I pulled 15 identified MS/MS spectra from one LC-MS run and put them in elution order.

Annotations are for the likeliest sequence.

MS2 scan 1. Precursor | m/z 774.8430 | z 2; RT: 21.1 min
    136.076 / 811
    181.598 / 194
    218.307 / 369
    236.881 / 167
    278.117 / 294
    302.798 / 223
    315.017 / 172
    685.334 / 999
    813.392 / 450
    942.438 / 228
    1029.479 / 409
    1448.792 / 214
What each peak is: {"685.334": "y7", "813.392": "y9", "942.438": "y10", "1029.479": "y11", "278.117": "b3", "136.076": "Imm-Y"}
Call: GGYNQSEGAPGNGGQR (probable, 90%)

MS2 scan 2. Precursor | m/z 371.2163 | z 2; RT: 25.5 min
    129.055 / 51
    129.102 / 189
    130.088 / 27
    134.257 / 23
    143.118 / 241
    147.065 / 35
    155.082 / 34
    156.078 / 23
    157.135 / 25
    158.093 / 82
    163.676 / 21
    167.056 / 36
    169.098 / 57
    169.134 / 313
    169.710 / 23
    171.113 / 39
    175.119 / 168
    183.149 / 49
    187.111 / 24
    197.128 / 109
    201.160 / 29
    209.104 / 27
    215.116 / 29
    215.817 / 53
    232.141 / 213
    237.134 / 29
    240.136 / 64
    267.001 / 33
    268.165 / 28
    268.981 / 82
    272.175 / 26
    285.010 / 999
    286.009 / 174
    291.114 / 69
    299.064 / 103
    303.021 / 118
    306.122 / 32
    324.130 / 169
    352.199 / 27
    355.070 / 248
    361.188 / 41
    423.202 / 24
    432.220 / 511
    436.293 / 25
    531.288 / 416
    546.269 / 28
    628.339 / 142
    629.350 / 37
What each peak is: {"175.119": "y1", "232.141": "y2", "432.220": "y4", "531.288": "y5", "628.339": "y6", "158.093": "y1-NH3", "215.116": "y2-NH3", "183.149": "a2", "268.165": "internal PVA"}
Call: LPVAEGR (confident, 99%)

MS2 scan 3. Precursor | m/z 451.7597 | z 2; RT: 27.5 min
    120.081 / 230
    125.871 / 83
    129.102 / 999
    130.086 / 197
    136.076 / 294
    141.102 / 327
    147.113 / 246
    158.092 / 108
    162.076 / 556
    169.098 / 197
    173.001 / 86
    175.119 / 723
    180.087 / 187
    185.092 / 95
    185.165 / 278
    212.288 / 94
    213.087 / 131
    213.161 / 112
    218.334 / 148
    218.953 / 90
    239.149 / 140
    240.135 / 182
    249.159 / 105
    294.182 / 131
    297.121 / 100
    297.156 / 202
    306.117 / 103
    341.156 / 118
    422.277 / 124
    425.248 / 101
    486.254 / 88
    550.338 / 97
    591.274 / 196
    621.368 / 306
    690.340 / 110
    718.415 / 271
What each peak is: {"147.113": "y1", "294.182": "y2", "422.277": "y3", "550.338": "y4", "621.368": "y5", "718.415": "y6", "185.092": "b2", "129.102": "y1-H2O", "130.086": "y1-NH3", "240.135": "internal APA", "297.156": "internal PAQ", "425.248": "internal PAQK", "120.081": "Imm-F"}
Call: (ac)-AAPAQKFK (confident, 99%)

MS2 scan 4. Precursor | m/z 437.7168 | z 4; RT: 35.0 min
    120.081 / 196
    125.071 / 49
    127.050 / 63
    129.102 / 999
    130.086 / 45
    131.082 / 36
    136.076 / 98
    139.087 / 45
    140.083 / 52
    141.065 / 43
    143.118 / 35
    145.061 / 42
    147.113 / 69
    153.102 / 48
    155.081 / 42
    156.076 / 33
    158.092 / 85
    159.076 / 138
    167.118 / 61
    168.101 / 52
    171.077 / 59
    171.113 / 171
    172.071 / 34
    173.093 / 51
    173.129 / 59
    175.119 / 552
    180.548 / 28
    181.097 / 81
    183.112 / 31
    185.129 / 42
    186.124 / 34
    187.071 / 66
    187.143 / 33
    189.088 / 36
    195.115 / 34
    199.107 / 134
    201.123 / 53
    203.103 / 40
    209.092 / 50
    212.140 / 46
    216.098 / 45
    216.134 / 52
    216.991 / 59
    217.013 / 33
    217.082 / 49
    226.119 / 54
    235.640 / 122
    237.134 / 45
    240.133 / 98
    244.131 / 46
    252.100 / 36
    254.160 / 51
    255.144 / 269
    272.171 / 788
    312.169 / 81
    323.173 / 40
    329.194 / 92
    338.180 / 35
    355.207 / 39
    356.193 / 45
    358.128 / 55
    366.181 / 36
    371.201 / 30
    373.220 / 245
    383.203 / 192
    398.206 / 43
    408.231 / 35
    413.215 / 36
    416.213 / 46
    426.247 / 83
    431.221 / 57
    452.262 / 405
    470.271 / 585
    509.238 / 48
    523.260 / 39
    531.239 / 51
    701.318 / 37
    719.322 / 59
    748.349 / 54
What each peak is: {"175.119": "y1", "272.171": "y2", "373.220": "y3", "470.271": "y4", "235.640": "y4++", "145.061": "b2", "431.221": "b5", "748.349": "b8", "158.092": "y1-NH3", "254.160": "y2-H2O", "355.207": "y3-H2O", "356.193": "y3-NH3", "452.262": "y4-H2O", "127.050": "b2-H2O", "255.144": "b3-H2O", "312.169": "b4-H2O", "413.215": "b5-H2O", "131.082": "internal GT-CO", "141.065": "internal GT-H2O", "155.081": "internal AT-H2O", "159.076": "internal GT", "171.077": "internal TS-H2O", "171.113": "internal PT-CO", "173.093": "internal AT", "181.097": "internal PT-H2O", "186.124": "internal KG", "187.071": "internal DA", "189.088": "internal TS", "199.107": "internal PT", "216.134": "internal SK", "217.082": "internal TD", "244.131": "internal KD", "416.213": "internal KDAT"}
Call: GSKGTSTEKDATDPTPR (probable, 90%)

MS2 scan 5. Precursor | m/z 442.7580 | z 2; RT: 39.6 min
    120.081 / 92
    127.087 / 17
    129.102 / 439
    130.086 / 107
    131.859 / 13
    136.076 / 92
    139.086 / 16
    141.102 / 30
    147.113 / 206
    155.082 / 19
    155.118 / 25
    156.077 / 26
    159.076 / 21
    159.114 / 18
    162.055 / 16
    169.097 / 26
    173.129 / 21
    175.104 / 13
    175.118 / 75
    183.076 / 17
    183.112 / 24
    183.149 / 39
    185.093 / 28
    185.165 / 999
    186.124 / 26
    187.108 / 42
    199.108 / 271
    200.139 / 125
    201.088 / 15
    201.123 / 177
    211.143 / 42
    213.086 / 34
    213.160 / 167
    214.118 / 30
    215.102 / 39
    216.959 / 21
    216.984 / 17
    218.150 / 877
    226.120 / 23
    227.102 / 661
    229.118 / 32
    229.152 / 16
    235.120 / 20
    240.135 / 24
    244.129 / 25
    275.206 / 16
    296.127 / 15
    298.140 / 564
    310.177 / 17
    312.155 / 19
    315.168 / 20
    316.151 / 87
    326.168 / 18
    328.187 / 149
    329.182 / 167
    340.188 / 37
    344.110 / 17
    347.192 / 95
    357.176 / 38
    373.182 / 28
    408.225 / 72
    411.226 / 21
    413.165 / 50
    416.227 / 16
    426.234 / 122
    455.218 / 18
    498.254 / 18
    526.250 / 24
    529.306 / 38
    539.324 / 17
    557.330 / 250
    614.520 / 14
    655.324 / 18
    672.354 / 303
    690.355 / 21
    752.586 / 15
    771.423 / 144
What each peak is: {"147.113": "y1", "218.150": "y2", "347.192": "y3", "557.330": "y5", "672.354": "y6", "771.423": "y7", "213.160": "b2", "328.187": "b3", "129.102": "y1-H2O", "130.086": "y1-NH3", "200.139": "y2-H2O", "201.123": "y2-NH3", "329.182": "y3-H2O", "426.234": "y4-H2O", "539.324": "y5-H2O", "655.324": "y6-NH3", "310.177": "b3-H2O", "185.165": "a2", "183.076": "internal EA-H2O", "183.149": "internal IP-CO", "187.108": "internal VD-CO", "199.108": "internal PE-CO", "201.088": "internal EA", "211.143": "internal IP", "215.102": "internal VD", "227.102": "internal PE", "229.118": "internal DI", "298.140": "internal PEA", "340.188": "internal IPE", "411.226": "internal IPEA"}
Call: IVDIPEAK (confident, 99%)

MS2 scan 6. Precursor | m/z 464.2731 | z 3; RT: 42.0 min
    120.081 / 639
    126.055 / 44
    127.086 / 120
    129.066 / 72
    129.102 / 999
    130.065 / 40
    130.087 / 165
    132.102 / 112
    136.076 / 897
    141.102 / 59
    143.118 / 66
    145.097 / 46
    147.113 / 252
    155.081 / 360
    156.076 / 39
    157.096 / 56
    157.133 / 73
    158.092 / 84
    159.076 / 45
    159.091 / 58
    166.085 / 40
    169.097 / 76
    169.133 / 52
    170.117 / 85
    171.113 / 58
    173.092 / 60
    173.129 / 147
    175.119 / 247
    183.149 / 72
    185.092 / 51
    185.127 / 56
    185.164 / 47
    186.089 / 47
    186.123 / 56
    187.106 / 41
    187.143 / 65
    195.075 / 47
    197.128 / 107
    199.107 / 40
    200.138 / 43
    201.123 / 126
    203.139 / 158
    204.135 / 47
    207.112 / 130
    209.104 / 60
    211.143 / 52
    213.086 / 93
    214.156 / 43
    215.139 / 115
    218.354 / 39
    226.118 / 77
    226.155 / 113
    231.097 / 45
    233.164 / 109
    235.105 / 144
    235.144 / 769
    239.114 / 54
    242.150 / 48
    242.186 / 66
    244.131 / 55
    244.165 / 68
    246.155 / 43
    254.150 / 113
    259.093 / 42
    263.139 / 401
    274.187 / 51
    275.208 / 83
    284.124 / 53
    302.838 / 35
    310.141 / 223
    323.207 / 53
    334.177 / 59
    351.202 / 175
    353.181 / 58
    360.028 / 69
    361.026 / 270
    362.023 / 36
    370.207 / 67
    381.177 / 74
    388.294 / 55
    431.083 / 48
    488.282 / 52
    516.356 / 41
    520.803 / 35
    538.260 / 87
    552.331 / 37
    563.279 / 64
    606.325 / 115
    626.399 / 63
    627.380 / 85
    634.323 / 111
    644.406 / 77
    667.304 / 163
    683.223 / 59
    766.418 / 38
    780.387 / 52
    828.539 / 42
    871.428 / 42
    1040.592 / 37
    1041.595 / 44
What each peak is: {"147.113": "y1", "275.208": "y2", "388.294": "y3", "516.356": "y4", "644.406": "y5", "828.539": "y7", "1040.592": "y9", "520.803": "y9++", "155.081": "b2", "254.150": "b3", "351.202": "b4", "563.279": "b6", "634.323": "b7", "129.102": "y1-H2O", "130.087": "y1-NH3", "627.380": "y5-NH3", "127.086": "a2", "226.155": "a3", "323.207": "a4", "606.325": "a7", "1041.595": "y9 isotope"}
Call: PGVPPDALQQLKK (confident, 99%)

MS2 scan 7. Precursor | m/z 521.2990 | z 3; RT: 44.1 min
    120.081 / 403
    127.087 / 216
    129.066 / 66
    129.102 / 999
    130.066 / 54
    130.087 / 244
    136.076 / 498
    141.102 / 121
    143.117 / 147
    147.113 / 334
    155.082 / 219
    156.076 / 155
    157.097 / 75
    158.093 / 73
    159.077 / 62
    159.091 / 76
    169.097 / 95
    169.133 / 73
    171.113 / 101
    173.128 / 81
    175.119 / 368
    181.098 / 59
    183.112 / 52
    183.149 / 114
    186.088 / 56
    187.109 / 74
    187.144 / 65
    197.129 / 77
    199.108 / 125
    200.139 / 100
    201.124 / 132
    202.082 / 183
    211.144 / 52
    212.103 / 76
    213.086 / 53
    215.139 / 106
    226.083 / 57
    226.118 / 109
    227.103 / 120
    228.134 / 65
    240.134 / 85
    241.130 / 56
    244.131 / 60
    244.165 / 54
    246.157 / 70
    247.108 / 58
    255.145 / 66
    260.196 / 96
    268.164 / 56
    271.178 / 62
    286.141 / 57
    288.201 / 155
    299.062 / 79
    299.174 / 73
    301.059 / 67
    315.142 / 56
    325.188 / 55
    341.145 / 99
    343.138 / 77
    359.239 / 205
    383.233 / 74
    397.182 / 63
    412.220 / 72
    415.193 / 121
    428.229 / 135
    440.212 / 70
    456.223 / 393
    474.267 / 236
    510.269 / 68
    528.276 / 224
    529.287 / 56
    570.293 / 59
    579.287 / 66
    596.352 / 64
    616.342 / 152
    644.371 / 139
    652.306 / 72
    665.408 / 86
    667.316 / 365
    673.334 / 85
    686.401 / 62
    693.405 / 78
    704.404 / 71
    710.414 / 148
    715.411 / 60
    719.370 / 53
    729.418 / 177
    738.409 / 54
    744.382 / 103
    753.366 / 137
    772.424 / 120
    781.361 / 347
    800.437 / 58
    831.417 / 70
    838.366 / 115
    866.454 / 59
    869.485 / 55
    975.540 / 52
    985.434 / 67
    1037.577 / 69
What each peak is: {"175.119": "y1", "246.157": "y2", "359.239": "y3", "474.267": "y4", "644.371": "y6", "715.411": "y7", "772.424": "y8", "869.485": "y9", "1037.577": "y11", "704.404": "y14++", "155.082": "b2", "268.164": "b3", "693.405": "b7", "975.540": "b11", "158.093": "y1-NH3", "127.087": "a2", "665.408": "a7"}
Call: GPLTRPAPGAGIDIAR (confident, 99%)

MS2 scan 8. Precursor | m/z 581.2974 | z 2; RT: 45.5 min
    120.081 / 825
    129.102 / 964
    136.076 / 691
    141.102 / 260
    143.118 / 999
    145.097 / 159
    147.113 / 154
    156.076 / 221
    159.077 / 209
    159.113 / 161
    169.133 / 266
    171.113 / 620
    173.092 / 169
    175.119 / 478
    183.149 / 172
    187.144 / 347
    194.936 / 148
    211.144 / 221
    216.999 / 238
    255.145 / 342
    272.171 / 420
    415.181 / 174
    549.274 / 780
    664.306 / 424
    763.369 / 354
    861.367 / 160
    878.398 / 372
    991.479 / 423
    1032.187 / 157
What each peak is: {"175.119": "y1", "272.171": "y2", "549.274": "y5", "664.306": "y6", "763.369": "y7", "878.398": "y8", "991.479": "y9", "171.113": "b2", "255.145": "y2-NH3", "861.367": "y8-NH3", "143.118": "a2", "136.076": "Imm-Y"}
Call: AVLDVDYGGPR (confident, 99%)

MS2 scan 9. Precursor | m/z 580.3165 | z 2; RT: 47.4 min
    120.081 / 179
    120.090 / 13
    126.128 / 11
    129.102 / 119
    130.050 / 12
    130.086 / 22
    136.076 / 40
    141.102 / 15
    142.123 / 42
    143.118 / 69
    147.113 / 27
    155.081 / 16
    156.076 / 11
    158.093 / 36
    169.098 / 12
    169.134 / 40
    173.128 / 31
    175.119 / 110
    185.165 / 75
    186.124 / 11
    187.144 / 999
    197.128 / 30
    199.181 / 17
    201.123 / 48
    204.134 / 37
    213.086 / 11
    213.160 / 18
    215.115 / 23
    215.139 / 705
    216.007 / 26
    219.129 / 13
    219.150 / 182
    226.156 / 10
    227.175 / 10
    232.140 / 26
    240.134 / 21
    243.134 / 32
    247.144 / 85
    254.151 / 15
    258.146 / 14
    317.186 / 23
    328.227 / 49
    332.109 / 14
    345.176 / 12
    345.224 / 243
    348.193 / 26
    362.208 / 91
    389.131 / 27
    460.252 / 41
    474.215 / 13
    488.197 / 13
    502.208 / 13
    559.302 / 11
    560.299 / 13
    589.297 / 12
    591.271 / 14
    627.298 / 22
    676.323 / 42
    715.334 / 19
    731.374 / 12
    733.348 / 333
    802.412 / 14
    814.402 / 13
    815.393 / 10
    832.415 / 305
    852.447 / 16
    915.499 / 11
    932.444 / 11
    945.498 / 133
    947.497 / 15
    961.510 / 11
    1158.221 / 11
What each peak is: {"175.119": "y1", "232.140": "y2", "345.224": "y3", "460.252": "y4", "589.297": "y5", "676.323": "y6", "733.348": "y7", "832.415": "y8", "945.498": "y9", "215.139": "b2", "328.227": "b3", "158.093": "y1-NH3", "215.115": "y2-NH3", "715.334": "y7-H2O", "814.402": "y8-H2O", "815.393": "y8-NH3", "197.128": "b2-H2O", "187.144": "a2", "185.165": "internal IV-CO", "199.181": "internal LI-CO", "213.160": "internal IV", "227.175": "internal LI", "332.109": "internal SED", "389.131": "internal GSED"}
Call: TLIVGSEDLGR (probable, 90%)

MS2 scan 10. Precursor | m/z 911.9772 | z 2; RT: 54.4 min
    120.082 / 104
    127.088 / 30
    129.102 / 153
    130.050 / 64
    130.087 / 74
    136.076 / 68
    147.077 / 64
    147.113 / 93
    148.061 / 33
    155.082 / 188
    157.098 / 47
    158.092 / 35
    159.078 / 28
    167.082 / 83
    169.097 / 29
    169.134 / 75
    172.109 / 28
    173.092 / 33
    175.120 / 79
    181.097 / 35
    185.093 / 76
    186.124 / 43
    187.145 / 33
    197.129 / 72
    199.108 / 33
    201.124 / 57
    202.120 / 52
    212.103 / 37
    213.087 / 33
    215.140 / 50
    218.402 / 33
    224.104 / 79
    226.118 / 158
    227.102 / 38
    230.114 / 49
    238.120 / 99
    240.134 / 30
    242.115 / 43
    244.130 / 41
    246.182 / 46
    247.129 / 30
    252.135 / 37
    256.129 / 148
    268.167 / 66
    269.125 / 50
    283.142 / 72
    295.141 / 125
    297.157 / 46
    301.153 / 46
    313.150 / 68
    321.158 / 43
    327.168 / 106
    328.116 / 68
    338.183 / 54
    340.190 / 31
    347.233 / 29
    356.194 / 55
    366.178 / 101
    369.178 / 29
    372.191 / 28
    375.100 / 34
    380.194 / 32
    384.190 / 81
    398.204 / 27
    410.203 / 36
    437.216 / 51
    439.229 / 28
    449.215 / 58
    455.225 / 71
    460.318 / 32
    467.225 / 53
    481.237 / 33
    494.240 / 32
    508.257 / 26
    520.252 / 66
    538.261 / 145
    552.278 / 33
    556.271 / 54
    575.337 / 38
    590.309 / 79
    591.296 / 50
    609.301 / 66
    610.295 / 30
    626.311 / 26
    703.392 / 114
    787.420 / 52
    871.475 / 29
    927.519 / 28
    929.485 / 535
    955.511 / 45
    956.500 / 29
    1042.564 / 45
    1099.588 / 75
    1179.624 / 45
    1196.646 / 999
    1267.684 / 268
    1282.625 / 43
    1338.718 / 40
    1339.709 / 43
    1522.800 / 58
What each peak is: {"175.120": "y1", "590.309": "y6", "703.392": "y7", "929.485": "y9", "1042.564": "y10", "1099.588": "y11", "1196.646": "y12", "1267.684": "y13", "1338.718": "y14", "1522.800": "y16", "173.092": "b2", "244.130": "b3", "301.153": "b4", "398.204": "b5", "556.271": "b7", "158.092": "y1-NH3", "1179.624": "y12-NH3", "155.082": "b2-H2O", "226.118": "b3-H2O", "283.142": "b4-H2O", "380.194": "b5-H2O", "467.225": "b6-H2O", "538.261": "b7-H2O", "609.301": "b8-H2O", "129.102": "internal GV-CO", "157.098": "internal GV", "159.078": "internal SA", "167.082": "internal PS-H2O", "169.097": "internal AP", "185.093": "internal PS", "199.108": "internal PE-CO", "212.103": "internal TAG-H2O", "224.104": "internal GPS-H2O", "227.102": "internal PE", "230.114": "internal TAG", "238.120": "internal PSA-H2O", "240.134": "internal AAP", "242.115": "internal GPS", "256.129": "internal PSA", "268.167": "internal PGI", "297.157": "internal AAPG", "313.150": "internal AGPS", "327.168": "internal TAGP", "481.237": "internal PSAAPG"}
Call: ATAGPSAAPGIPEIGMGVAR (confident, 99%)

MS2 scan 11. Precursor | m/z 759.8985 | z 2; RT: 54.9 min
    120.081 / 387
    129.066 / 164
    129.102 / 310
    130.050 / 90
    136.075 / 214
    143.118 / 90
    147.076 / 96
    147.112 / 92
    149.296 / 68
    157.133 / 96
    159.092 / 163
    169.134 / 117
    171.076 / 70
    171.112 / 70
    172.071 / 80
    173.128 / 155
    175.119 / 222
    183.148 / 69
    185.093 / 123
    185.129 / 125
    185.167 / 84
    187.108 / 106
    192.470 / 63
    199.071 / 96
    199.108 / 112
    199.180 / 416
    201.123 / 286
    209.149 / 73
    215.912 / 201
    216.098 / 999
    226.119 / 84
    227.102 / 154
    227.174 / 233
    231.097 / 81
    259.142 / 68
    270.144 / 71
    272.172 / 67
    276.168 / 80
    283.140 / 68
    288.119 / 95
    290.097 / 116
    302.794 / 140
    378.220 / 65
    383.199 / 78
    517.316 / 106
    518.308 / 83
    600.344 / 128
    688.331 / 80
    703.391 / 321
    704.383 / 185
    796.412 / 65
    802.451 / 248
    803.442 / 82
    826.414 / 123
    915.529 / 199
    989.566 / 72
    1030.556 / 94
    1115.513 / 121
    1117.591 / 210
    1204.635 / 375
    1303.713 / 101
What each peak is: {"175.119": "y1", "276.168": "y2", "517.316": "y4", "703.391": "y5", "802.451": "y6", "915.529": "y7", "1030.556": "y8", "1117.591": "y9", "1204.635": "y10", "1303.713": "y11", "216.098": "b2", "259.142": "y2-NH3", "199.071": "b2-NH3", "290.097": "internal SSD", "159.092": "Imm-W"}
Call: TNVSSDLVWQITR (confident, 99%)

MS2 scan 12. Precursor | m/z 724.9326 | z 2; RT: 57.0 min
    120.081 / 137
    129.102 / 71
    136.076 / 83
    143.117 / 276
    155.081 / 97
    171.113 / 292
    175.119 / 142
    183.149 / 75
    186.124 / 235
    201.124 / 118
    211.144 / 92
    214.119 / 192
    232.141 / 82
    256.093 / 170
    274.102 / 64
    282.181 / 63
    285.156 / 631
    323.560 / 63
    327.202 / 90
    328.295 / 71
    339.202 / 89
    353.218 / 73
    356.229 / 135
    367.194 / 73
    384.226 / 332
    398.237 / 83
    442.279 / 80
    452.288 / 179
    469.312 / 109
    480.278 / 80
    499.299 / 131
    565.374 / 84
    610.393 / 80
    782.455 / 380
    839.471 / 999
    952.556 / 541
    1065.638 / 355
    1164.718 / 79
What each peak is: {"175.119": "y1", "232.141": "y2", "442.279": "y4", "499.299": "y5", "782.455": "y8", "839.471": "y9", "952.556": "y10", "1065.638": "y11", "1164.718": "y12", "171.113": "b2", "285.156": "b3", "384.226": "b4", "610.393": "b6", "367.194": "b4-NH3", "480.278": "b5-NH3", "143.117": "a2", "356.229": "a4", "155.081": "internal GP", "183.149": "internal PI-CO", "186.124": "internal NV-CO", "211.144": "internal PI", "214.119": "internal NV", "327.202": "internal INV"}
Call: GINVLLGPSVGPIGR (confident, 99%)

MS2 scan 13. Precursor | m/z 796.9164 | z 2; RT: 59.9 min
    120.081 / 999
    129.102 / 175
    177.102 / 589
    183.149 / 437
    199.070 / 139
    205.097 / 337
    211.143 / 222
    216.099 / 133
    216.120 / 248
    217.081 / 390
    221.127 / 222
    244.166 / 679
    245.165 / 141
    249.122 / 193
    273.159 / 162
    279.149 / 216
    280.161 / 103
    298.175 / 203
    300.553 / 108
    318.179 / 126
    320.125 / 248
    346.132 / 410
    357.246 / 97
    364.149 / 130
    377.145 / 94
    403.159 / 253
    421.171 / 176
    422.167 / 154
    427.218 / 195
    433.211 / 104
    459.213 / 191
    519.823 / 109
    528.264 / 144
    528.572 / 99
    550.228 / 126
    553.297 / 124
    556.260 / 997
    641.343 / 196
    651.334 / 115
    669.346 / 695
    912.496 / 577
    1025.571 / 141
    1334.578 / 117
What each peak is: {"244.166": "y2", "357.246": "y3", "912.496": "y8", "1025.571": "y9", "205.097": "b2", "320.125": "b3", "421.171": "b4", "129.102": "y1-H2O", "403.159": "b4-H2O", "550.228": "b5-H2O", "177.102": "a2", "298.175": "internal PIS", "364.149": "internal FDT", "427.218": "internal PISE", "556.260": "internal PISEE", "669.346": "internal PISEEI", "120.081": "Imm-F"}
Call: GFDTFLPISEEIPK (confident, 99%)

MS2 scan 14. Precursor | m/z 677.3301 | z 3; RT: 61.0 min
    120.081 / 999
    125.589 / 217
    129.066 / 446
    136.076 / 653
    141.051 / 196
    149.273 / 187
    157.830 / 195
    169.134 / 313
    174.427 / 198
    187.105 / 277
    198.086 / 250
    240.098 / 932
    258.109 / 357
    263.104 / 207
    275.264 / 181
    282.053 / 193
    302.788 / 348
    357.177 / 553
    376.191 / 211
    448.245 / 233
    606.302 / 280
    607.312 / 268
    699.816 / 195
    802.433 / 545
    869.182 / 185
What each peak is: {"448.245": "y4", "802.433": "y8", "258.109": "b2", "357.177": "b3", "240.098": "b2-H2O", "263.104": "internal FD", "120.081": "Imm-F", "136.076": "Imm-Y"}
Call: (ac)-SQVFFDVEYAPVGTAETK (probable, 90%)

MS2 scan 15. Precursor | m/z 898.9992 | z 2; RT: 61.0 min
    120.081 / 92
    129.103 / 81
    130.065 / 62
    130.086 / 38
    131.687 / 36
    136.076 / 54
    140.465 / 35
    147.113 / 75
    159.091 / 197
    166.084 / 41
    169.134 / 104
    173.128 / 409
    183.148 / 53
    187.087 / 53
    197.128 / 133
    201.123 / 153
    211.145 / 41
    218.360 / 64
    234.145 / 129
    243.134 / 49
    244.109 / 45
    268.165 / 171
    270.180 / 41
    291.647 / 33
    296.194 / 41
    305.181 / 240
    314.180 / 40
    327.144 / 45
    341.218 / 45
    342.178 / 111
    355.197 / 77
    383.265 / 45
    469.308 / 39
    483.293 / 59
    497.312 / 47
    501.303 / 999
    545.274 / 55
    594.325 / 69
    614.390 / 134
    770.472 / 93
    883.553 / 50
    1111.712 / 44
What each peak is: {"147.113": "y1", "234.145": "y2", "305.181": "y3", "501.303": "y5", "614.390": "y6", "770.472": "y8", "883.553": "y9", "201.123": "b2", "129.103": "y1-H2O", "130.086": "y1-NH3", "483.293": "y5-H2O", "173.128": "a2", "169.134": "internal PV-CO", "183.148": "internal IP-CO", "197.128": "internal PV", "211.145": "internal IP", "243.134": "internal IE", "244.109": "internal GW", "268.165": "internal PVA", "270.180": "internal LGV", "341.218": "internal GGLL", "342.178": "internal NGGL", "355.197": "internal PVAS", "383.265": "internal LLGV", "159.091": "Imm-W"}
Call: SIEGWNGGLLGVIPVASK (probable, 90%)

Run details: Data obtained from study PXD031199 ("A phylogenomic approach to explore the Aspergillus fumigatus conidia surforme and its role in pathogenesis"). Experimental condition: material: conidial surface peptides (trypsin shaving); medium: potato dextrose agar. The peptides come from proteins digested with trypsin. Instrument | Q Exactive HF.